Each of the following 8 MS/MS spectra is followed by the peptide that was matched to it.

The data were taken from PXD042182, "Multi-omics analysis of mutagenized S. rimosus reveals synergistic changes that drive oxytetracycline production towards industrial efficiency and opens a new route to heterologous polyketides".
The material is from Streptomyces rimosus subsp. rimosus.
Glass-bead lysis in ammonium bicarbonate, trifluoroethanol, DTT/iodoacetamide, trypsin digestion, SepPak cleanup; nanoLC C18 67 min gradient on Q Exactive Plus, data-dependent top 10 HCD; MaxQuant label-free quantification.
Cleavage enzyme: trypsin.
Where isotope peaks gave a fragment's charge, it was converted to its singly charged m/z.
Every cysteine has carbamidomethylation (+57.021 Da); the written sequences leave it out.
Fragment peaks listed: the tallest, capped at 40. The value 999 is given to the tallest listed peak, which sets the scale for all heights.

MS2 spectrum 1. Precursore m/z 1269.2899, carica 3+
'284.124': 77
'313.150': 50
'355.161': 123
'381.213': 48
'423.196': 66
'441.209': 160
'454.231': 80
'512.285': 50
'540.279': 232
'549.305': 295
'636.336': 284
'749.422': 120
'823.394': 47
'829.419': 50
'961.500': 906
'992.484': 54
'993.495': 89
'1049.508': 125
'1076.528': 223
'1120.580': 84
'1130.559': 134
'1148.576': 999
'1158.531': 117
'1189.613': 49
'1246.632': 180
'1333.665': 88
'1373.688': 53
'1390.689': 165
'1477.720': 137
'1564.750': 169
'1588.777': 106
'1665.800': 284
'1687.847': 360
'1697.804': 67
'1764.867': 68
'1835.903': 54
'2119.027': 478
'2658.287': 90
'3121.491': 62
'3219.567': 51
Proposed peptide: KQWVADTYGVPQSQVPADAVTSSGSGLDPDISPAYAK
Probability: 99%
Annotated peaks:
'284.124': 77 [int. PAD]
'313.150': 50 [int. PQS]
'355.161': 123 [int. PADA]
'381.213': 48 [y3]
'423.196': 66 [?]
'441.209': 160 [int. PQSQ]
'454.231': 80 [int. PADAV]
'512.285': 50 [?]
'540.279': 232 [int. PQSQV]
'549.305': 295 [y5]
'636.336': 284 [y6]
'749.422': 120 [y7]
'823.394': 47 [?]
'829.419': 50 [b7]
'961.500': 906 [y9]
'992.484': 54 [b8]
'993.495': 89 [?]
'1049.508': 125 [b9]
'1076.528': 223 [y10]
'1120.580': 84 [a10]
'1130.559': 134 [b10-H2O]
'1148.576': 999 [b10]
'1158.531': 117 [?]
'1189.613': 49 [y11]
'1246.632': 180 [y12]
'1333.665': 88 [y13]
'1373.688': 53 [b12]
'1390.689': 165 [y14]
'1477.720': 137 [y15]
'1564.750': 169 [y16]
'1588.777': 106 [b14]
'1665.800': 284 [y17]
'1687.847': 360 [b15]
'1697.804': 67 [?]
'1764.867': 68 [y18]
'1835.903': 54 [y19]
'2119.027': 478 [y22]
'2658.287': 90 [y27]
'3121.491': 62 [?]
'3219.567': 51 [?]

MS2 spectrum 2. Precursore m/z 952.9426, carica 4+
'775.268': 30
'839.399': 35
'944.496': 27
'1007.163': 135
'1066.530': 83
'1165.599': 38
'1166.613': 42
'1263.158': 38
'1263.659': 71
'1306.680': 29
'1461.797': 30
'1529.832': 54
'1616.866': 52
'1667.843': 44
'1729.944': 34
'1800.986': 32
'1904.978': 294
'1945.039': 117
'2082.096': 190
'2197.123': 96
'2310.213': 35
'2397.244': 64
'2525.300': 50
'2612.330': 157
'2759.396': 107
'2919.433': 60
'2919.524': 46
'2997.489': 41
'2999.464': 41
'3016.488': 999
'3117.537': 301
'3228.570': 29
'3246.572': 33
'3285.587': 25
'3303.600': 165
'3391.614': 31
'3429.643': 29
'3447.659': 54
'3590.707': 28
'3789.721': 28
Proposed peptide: GCGSGSGETPCFSGASIDHGSALSPSLVTVETSRPTSR
Probability: 99%
Annotated peaks:
'775.268': 30 [b9-H2O]
'839.399': 35 [?]
'944.496': 27 [?]
'1007.163': 135 [?]
'1066.530': 83 [?]
'1165.599': 38 [?]
'1166.613': 42 [?]
'1263.158': 38 [y25 2+]
'1263.659': 71 [y25 2+ 13C]
'1306.680': 29 [y26 2+]
'1461.797': 30 [?]
'1529.832': 54 [y14]
'1616.866': 52 [y15]
'1667.843': 44 [?]
'1729.944': 34 [y16]
'1800.986': 32 [y17]
'1904.978': 294 [?]
'1945.039': 117 [y19]
'2082.096': 190 [y20]
'2197.123': 96 [y21]
'2310.213': 35 [y22]
'2397.244': 64 [y23]
'2525.300': 50 [y25]
'2612.330': 157 [y26]
'2759.396': 107 [y27]
'2919.433': 60 [y28]
'2919.524': 46 [?]
'2997.489': 41 [?]
'2999.464': 41 [y29-NH3]
'3016.488': 999 [y29]
'3117.537': 301 [y30]
'3228.570': 29 [y31-H2O]
'3246.572': 33 [y31]
'3285.587': 25 [y32-H2O]
'3303.600': 165 [y32]
'3391.614': 31 [?]
'3429.643': 29 [?]
'3447.659': 54 [y34]
'3590.707': 28 [?]
'3789.721': 28 [?]

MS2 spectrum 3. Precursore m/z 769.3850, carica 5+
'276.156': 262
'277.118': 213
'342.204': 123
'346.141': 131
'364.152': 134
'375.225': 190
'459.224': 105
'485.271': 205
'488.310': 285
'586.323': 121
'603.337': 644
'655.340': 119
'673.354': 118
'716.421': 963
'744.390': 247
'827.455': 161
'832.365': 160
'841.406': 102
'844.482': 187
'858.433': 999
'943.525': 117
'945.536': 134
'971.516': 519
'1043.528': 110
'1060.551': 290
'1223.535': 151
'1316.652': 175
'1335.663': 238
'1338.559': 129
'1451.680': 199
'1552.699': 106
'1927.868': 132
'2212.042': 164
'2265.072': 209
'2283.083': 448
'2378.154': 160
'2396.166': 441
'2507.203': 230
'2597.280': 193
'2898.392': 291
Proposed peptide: AKGDITSANIFESILADEEHHIDYLDTQLDLVEK
Probability: 99%
Annotated peaks:
'276.156': 262 [y2]
'277.118': 213 [int. FE]
'342.204': 123 [int. LDL]
'346.141': 131 [int. FES-H2O]
'364.152': 134 [int. FES]
'375.225': 190 [y3]
'459.224': 105 [?]
'485.271': 205 [b5]
'488.310': 285 [y4]
'586.323': 121 [b6]
'603.337': 644 [y5]
'655.340': 119 [b7-H2O]
'673.354': 118 [b7]
'716.421': 963 [y6]
'744.390': 247 [b8]
'827.455': 161 [y7-NH3]
'832.365': 160 [?]
'841.406': 102 [b9-NH3]
'844.482': 187 [y7]
'858.433': 999 [b9]
'943.525': 117 [a10]
'945.536': 134 [y8]
'971.516': 519 [b10]
'1043.528': 110 [y9-NH3]
'1060.551': 290 [y9]
'1223.535': 151 [?]
'1316.652': 175 [b13-H2O]
'1335.663': 238 [?]
'1338.559': 129 [?]
'1451.680': 199 [?]
'1552.699': 106 [?]
'1927.868': 132 [?]
'2212.042': 164 [y18]
'2265.072': 209 [y19-H2O]
'2283.083': 448 [y19]
'2378.154': 160 [y20-H2O]
'2396.166': 441 [y20]
'2507.203': 230 [b23]
'2597.280': 193 [?]
'2898.392': 291 [b26]

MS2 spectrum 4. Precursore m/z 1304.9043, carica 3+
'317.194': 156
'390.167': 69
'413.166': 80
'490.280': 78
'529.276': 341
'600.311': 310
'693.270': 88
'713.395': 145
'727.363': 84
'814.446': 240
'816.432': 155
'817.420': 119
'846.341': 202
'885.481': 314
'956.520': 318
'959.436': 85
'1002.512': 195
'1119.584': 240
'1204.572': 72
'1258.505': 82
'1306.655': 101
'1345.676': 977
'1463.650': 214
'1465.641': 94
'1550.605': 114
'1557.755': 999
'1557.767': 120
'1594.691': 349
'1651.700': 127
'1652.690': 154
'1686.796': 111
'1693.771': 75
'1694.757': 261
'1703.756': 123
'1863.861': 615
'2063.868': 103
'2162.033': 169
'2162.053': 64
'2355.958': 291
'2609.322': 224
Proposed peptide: LADYDDLPEGHFYDPDAEYEPDPEYAATLAPDAAR
Probability: 90%
Annotated peaks:
'317.194': 156 [y3]
'390.167': 69 [int. YEP]
'413.166': 80 [int. PDAE]
'490.280': 78 [?]
'529.276': 341 [y5]
'600.311': 310 [y6]
'693.270': 88 [b6]
'713.395': 145 [y7]
'727.363': 84 [?]
'814.446': 240 [y8]
'816.432': 155 [?]
'817.420': 119 [?]
'846.341': 202 [?]
'885.481': 314 [y9]
'956.520': 318 [y10]
'959.436': 85 [?]
'1002.512': 195 [?]
'1119.584': 240 [y11]
'1204.572': 72 [?]
'1258.505': 82 [?]
'1306.655': 101 [?]
'1345.676': 977 [y13]
'1463.650': 214 [?]
'1465.641': 94 [?]
'1550.605': 114 [?]
'1557.755': 999 [y15]
'1557.767': 120 [?]
'1594.691': 349 [?]
'1651.700': 127 [b14]
'1652.690': 154 [b14 13C]
'1686.796': 111 [y16]
'1693.771': 75 [?]
'1694.757': 261 [?]
'1703.756': 123 [?]
'1863.861': 615 [?]
'2063.868': 103 [b18]
'2162.033': 169 [?]
'2162.053': 64 [?]
'2355.958': 291 [b20]
'2609.322': 224 [?]

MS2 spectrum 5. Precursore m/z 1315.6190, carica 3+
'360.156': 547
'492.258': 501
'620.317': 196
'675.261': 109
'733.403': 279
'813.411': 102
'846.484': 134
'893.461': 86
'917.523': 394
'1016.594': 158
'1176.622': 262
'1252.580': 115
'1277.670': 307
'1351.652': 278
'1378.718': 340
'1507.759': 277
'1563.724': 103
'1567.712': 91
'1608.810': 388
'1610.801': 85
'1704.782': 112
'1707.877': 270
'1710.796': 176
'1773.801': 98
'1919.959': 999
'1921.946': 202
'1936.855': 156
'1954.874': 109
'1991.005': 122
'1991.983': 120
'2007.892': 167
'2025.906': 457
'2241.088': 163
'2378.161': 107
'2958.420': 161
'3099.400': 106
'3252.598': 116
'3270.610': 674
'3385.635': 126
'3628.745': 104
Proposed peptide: EGEPFDPTIHEALMHSYAPDVTETTCVAILQPGYR
Probability: 99%
Annotated peaks:
'360.156': 547 [int. PFD]
'492.258': 501 [y4]
'620.317': 196 [y5]
'675.261': 109 [b6]
'733.403': 279 [y6]
'813.411': 102 [?]
'846.484': 134 [y7]
'893.461': 86 [?]
'917.523': 394 [y8]
'1016.594': 158 [y9]
'1176.622': 262 [y10]
'1252.580': 115 [?]
'1277.670': 307 [y11]
'1351.652': 278 [?]
'1378.718': 340 [y12]
'1507.759': 277 [y13]
'1563.724': 103 [?]
'1567.712': 91 [b14]
'1608.810': 388 [y14]
'1610.801': 85 [?]
'1704.782': 112 [b15]
'1707.877': 270 [y15]
'1710.796': 176 [?]
'1773.801': 98 [b16-H2O]
'1919.959': 999 [y17]
'1921.946': 202 [?]
'1936.855': 156 [b17-H2O]
'1954.874': 109 [b17]
'1991.005': 122 [y18]
'1991.983': 120 [y18 13C]
'2007.892': 167 [b18-H2O]
'2025.906': 457 [b18]
'2241.088': 163 [y20]
'2378.161': 107 [y21]
'2958.420': 161 [?]
'3099.400': 106 [b28]
'3252.598': 116 [y29-H2O]
'3270.610': 674 [y29]
'3385.635': 126 [y30]
'3628.745': 104 [?]

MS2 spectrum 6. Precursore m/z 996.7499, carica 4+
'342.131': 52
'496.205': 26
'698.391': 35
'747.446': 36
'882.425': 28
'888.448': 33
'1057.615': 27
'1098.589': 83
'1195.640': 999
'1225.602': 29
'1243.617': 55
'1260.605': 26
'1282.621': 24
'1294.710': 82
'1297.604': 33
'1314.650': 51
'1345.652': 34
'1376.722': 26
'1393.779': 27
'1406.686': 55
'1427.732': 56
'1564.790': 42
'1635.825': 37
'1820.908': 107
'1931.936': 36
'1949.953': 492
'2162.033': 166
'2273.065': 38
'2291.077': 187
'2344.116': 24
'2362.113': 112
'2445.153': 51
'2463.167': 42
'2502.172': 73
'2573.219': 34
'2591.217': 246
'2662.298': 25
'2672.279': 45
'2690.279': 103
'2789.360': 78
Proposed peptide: EQRPQNFETLAIHAGQEPDEATGAVVPPIYQVSTYK
Probability: 99%
Annotated peaks:
'342.131': 52 [int. EPD]
'496.205': 26 [?]
'698.391': 35 [int. PPIYQV]
'747.446': 36 [?]
'882.425': 28 [b7-H2O]
'888.448': 33 [y7]
'1057.615': 27 [?]
'1098.589': 83 [y9]
'1195.640': 999 [y10]
'1225.602': 29 [b34 3+]
'1243.617': 55 [b10]
'1260.605': 26 [b23 2+]
'1282.621': 24 [?]
'1294.710': 82 [y11]
'1297.604': 33 [?]
'1314.650': 51 [b11]
'1345.652': 34 [b25 2+]
'1376.722': 26 [?]
'1393.779': 27 [y12]
'1406.686': 55 [?]
'1427.732': 56 [b12]
'1564.790': 42 [b13]
'1635.825': 37 [b14]
'1820.908': 107 [b16]
'1931.936': 36 [b17-H2O]
'1949.953': 492 [b17]
'2162.033': 166 [b19]
'2273.065': 38 [b20-H2O]
'2291.077': 187 [b20]
'2344.116': 24 [b21-H2O]
'2362.113': 112 [b21]
'2445.153': 51 [b22-H2O]
'2463.167': 42 [b22]
'2502.172': 73 [b23-H2O]
'2573.219': 34 [b24-H2O]
'2591.217': 246 [b24]
'2662.298': 25 [a25]
'2672.279': 45 [b25-H2O]
'2690.279': 103 [b25]
'2789.360': 78 [b26]

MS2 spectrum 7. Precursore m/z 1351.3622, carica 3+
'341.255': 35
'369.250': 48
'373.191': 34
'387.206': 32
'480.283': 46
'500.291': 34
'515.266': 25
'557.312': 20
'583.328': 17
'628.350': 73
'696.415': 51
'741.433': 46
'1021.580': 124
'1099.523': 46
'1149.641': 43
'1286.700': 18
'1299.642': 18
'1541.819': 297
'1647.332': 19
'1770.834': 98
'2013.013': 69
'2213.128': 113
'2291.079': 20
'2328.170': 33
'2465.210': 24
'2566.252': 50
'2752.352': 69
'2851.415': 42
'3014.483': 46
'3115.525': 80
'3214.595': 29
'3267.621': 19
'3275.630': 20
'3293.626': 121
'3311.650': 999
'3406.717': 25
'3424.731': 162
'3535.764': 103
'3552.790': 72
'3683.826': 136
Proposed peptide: LAALMQLPVTYVWTHDSIGLGEDGPTHQPVEHLSALR
Probability: 99%
Annotated peaks:
'341.255': 35 [a4]
'369.250': 48 [b4]
'373.191': 34 [int. LMQ]
'387.206': 32 [int. VWT]
'480.283': 46 [?]
'500.291': 34 [b5]
'515.266': 25 [?]
'557.312': 20 [?]
'583.328': 17 [?]
'628.350': 73 [b6]
'696.415': 51 [y6]
'741.433': 46 [b7]
'1021.580': 124 [y9]
'1099.523': 46 [?]
'1149.641': 43 [y10]
'1286.700': 18 [y11]
'1299.642': 18 [?]
'1541.819': 297 [y14]
'1647.332': 19 [y30-H2O 2+]
'1770.834': 98 [?]
'2013.013': 69 [y19]
'2213.128': 113 [y21]
'2291.079': 20 [?]
'2328.170': 33 [y22]
'2465.210': 24 [y23]
'2566.252': 50 [y24]
'2752.352': 69 [y25]
'2851.415': 42 [y26]
'3014.483': 46 [y27]
'3115.525': 80 [y28]
'3214.595': 29 [y29]
'3267.621': 19 [?]
'3275.630': 20 [?]
'3293.626': 121 [y30-H2O]
'3311.650': 999 [y30]
'3406.717': 25 [y31-H2O]
'3424.731': 162 [y31]
'3535.764': 103 [y32-NH3]
'3552.790': 72 [y32]
'3683.826': 136 [y33]

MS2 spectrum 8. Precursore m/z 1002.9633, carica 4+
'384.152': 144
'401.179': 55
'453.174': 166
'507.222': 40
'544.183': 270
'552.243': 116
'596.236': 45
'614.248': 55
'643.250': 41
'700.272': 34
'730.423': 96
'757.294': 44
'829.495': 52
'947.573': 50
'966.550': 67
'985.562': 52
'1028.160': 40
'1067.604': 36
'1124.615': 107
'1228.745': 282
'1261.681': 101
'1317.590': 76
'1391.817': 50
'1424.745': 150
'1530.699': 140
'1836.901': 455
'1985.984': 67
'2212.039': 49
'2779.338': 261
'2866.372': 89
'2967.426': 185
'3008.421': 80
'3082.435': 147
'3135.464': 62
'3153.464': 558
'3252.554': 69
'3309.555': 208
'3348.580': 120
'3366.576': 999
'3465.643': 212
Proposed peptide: (-17.03)-QSANCVGGVADTSPGAWRPYDPAEDYHGTHVAGTIAAAR
Probability: 99%
Annotated peaks:
'384.152': 144 [b4]
'401.179': 55 [?]
'453.174': 166 [?]
'507.222': 40 [?]
'544.183': 270 [b5]
'552.243': 116 [?]
'596.236': 45 [?]
'614.248': 55 [?]
'643.250': 41 [b6]
'700.272': 34 [b7]
'730.423': 96 [y8]
'757.294': 44 [b8]
'829.495': 52 [y9]
'947.573': 50 [?]
'966.550': 67 [y10]
'985.562': 52 [?]
'1028.160': 40 [y29 3+]
'1067.604': 36 [y11]
'1124.615': 107 [y12]
'1228.745': 282 [?]
'1261.681': 101 [y13]
'1317.590': 76 [?]
'1391.817': 50 [?]
'1424.745': 150 [y14]
'1530.699': 140 [?]
'1836.901': 455 [y18]
'1985.984': 67 [?]
'2212.039': 49 [y21]
'2779.338': 261 [y26]
'2866.372': 89 [y27]
'2967.426': 185 [y28]
'3008.421': 80 [?]
'3082.435': 147 [y29]
'3135.464': 62 [y30-H2O]
'3153.464': 558 [y30]
'3252.554': 69 [y31]
'3309.555': 208 [y32]
'3348.580': 120 [y33-H2O]
'3366.576': 999 [y33]
'3465.643': 212 [y34]